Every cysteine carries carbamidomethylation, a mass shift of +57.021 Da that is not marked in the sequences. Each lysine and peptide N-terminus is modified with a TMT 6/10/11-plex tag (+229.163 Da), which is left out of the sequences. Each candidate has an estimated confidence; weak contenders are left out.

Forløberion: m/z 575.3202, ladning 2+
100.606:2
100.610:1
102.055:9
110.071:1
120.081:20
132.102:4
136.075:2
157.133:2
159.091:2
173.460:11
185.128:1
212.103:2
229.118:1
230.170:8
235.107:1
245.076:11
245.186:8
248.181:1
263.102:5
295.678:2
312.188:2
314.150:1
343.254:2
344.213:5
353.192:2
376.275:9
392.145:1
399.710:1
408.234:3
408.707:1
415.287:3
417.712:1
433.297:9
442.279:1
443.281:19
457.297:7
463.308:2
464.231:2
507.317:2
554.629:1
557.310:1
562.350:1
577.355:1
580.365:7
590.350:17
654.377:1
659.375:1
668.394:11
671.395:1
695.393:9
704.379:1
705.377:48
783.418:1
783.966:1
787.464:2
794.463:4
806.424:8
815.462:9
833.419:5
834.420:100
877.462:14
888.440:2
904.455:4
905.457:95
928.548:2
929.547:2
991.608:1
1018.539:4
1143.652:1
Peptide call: NVFDEAIL (secure, 99%)
Mods: only the fixed ones; Elemental formula: C50[13C]4H85N10[15N]O16; Cleavages seen: 7 of 7; Protein match: Cell division control protein 42 homolog (CDC42, P60953); Residues: 167-174; Species: Homo sapiens; Observed mass: 1148.626 Da; Residues whose order the peaks leave open: none
Peak identities: b5+ (834.42), b6+ (905.46), b4+ (705.38), immonium F (120.08), b2+ (443.28), b3+ (590.35), a6+ (877.46), DE internal (245.08), immonium E (102.06), tag ion (230.17), y2+ (245.19), y7+ (806.42), FD internal (263.10), b1+ (344.21), y1+ (132.10), b7+ (1018.54), a2+ (415.29), AI-CO internal (157.13), a3+ (562.35), AI internal (185.13), FD-CO internal (235.11), FDE internal (392.15)

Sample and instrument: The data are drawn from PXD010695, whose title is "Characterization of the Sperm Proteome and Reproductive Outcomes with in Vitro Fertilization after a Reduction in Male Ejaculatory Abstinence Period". The sample is from Homo sapiens. Recorded for this sample: material: sperm from semen; clinical group: normal. Cleavage enzyme: trypsin. Fragmentation: HCD; instrument: Orbitrap Fusion.